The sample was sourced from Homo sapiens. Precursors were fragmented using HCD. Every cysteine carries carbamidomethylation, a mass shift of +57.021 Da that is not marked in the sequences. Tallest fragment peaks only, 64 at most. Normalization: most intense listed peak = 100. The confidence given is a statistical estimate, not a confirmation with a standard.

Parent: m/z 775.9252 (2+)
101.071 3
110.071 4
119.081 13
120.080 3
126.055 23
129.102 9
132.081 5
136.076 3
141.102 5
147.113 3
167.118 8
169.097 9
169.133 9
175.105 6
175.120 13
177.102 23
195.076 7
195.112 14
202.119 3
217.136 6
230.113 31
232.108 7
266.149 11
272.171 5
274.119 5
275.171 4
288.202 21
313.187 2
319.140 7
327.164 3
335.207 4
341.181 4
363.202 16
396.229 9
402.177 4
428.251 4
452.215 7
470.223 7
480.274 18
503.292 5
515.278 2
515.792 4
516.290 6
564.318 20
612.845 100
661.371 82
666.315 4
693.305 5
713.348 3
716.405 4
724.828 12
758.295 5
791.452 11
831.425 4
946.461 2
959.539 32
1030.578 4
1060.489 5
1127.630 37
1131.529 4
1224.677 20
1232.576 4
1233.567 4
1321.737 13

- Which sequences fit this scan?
  TQPPPAPAPHATLPR
Conf.: firm
Alternative assignments: none close

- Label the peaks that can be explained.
  101.071 (imm Q), 110.071 (imm H), 141.102 (internal PA-CO), 167.118 (internal PP-CO), 169.097 (internal PA), 175.120 (y1), 195.112 (internal PP), 202.119 (a2), 230.113 (b2), 266.149 (internal PPA), 272.171 (y2), 327.164 (b3), 363.202 (internal PPPA), 396.229 (y7++), 480.274 (y9++), 515.792 (y10++), 564.318 (y11++), 612.845 (y12++), 661.371 (y13++), 791.452 (y7), 959.539 (y9), 1030.578 (y10), 1127.630 (y11), 1224.677 (y12), 1321.737 (y13)

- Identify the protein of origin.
  Fatty acid synthase (FASN, P49327), residues 408 to 422.